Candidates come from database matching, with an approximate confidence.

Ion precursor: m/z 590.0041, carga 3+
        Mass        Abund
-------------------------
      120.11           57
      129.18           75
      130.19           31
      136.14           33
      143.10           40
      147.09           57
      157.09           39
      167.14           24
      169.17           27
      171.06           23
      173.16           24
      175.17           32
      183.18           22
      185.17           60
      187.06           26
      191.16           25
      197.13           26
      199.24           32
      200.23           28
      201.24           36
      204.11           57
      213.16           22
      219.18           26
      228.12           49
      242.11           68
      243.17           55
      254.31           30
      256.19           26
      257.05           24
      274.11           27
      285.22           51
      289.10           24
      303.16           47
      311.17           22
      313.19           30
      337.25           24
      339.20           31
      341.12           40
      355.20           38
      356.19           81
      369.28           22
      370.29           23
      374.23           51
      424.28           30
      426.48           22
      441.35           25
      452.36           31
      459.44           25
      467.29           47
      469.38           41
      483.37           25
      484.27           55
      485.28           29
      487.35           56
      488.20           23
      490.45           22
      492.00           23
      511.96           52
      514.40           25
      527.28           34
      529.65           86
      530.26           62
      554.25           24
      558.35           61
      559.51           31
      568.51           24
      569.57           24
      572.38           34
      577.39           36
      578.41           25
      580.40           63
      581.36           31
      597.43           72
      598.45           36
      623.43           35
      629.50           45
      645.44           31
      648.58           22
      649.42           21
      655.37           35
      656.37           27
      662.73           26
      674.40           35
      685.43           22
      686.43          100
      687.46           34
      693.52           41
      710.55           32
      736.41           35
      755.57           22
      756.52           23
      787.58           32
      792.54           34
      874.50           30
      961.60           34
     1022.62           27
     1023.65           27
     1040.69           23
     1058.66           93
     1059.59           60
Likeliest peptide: GALQNIIPSSTGAAIAVGK
Est. probability: 99%
Theoretical neutral mass: 1766.9890 Da | Error: +0.8 ppm | Intensity explained: 29% | Source protein: Glyceraldehyde-3-phosphate dehydrogenase (gapA, P57384) | Measured neutral mass: 1766.990 Da | Order taken from the database: G1-L3
What each peak is: 147.09 = y1, 204.11 = y2, 303.16 = y3, 374.23 = y4, 487.35 = y5, 558.35 = y6, 629.50 = y7, 686.43 = y8, 787.58 = y9, 874.50 = y10, 961.60 = y11, 1058.66 = y12, 242.11 = b3, 370.29 = b4, 484.27 = b5, 597.43 = b6, 285.22 = y3-H2O, 488.20 = y5 13C, 598.45 = b6 13C, 687.46 = y8 13C, 1059.59 = y12 13C

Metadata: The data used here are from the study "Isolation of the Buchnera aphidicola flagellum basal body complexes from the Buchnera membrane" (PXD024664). The biological material was derived from Buchnera aphidicola str. APS (Acyrthosiphon pisum). Sample conditions: strain: APS (symbiont of Acyrthosiphon pisum); material: Buchnera cells isolated from pea aphids; host: Acyrthosiphon pisum line LSR1, 4th instar. The protease used was trypsin. Instrument = Orbitrap Fusion. Low-resolution MS/MS; allow 0.5 m/z on fragment masses.